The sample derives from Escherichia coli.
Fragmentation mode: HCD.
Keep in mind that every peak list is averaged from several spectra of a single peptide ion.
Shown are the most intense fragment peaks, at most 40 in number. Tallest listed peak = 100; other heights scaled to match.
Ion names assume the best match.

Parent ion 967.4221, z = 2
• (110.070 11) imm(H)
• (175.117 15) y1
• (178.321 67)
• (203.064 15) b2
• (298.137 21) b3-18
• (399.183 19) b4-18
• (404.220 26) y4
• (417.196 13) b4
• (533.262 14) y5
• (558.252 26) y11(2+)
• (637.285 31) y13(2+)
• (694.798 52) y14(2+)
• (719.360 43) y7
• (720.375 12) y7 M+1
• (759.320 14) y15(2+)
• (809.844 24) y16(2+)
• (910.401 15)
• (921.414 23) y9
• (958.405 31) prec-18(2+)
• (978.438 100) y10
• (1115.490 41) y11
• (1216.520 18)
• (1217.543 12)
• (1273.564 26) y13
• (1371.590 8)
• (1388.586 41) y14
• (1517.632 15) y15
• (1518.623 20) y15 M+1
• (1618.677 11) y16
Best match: DSLTEN[Deamidated]GTHGSDSVESAAR
ID confidence: high, 99%
Organism: Escherichia coli | Order taken from the database: D1-S2, G7-T8, S11-D12, S13-V14, S16-A18